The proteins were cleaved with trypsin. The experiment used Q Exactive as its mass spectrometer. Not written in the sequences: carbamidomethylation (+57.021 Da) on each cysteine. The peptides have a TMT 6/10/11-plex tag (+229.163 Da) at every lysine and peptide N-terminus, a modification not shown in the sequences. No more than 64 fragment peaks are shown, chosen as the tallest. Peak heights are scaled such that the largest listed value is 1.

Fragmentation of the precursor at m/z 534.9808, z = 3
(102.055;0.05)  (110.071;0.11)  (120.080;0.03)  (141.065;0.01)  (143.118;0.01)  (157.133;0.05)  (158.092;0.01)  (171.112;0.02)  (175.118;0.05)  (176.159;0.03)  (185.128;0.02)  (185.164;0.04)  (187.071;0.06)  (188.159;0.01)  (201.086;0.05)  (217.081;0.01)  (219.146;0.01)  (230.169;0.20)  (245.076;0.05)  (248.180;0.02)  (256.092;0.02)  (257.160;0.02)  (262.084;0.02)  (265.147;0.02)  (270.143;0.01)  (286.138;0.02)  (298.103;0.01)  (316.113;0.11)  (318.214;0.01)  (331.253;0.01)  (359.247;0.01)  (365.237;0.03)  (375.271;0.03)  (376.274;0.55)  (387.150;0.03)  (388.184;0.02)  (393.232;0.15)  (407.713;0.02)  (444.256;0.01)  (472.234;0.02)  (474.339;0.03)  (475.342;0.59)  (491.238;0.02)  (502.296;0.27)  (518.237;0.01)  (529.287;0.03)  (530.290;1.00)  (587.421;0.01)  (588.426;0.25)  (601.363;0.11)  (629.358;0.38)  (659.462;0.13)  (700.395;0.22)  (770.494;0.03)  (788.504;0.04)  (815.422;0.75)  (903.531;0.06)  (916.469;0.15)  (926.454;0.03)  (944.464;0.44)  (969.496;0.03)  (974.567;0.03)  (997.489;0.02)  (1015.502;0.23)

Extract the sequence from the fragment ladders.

Charge 3+ and m/z 534.9808 put the neutral mass of the precursor at 1601.921 Da.

y series, read from the C-terminus, starting from water plus a proton (19.018):
y1 376.274: +357.256 = K(+229.16)
y2 475.342: +99.068 = V
y3 588.426: +113.084 = L/I
y4 659.462: +71.036 = A
y5 788.504: +129.042 = E
y6 903.531: +115.027 = D
y7 974.567: +71.036 = A
MH+ exceeds the last y ion by 628.36, corresponding to a gap, left open

The b series is read from the N-terminus and starts from a proton (1.007):
b1 393.232: +392.225 = Y with the terminal +229.16
b2 530.290: +137.058 = H
b3 629.358: +99.068 = V
b4 700.395: +71.037 = A
b5 815.422: +115.027 = D
b6 944.464: +129.042 = E
b7 1015.502: +71.038 = A
Gap between the last b ion and the whole peptide (MH+, less water): 569.42 = a gap, left open

Match: YHVADEALVK, calculated mass 1601.918 Da. Telling L from I takes more than these masses.

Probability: 99%
Ion assignments: [(376.274, "y1"), (475.342, "y2"), (588.426, "y3"), (659.462, "y4"), (788.504, "y5"), (903.531, "y6"), (974.567, "y7"), (393.232, "b1"), (530.290, "b2"), (629.358, "b3"), (700.395, "b4"), (815.422, "b5"), (944.464, "b6"), (1015.502, "b7"), (359.247, "y1-17"), (770.494, "y5-18"), (926.454, "b6-18"), (997.489, "b7-18"), (365.237, "a1"), (502.296, "a2"), (601.363, "a3"), (916.469, "a6"), (143.118, "internal VA-28"), (157.133, "internal AL-28"), (171.112, "internal VA"), (185.128, "internal AL"), (187.071, "internal AD"), (201.086, "internal EA"), (217.081, "internal DE-28"), (245.076, "internal DE"), (286.138, "internal VAD"), (298.103, "internal ADE-18"), (316.113, "internal ADE"), (387.150, "internal ADEA"), (102.055, "imm. E"), (110.071, "imm. H"), (230.169, "cleaved tag")]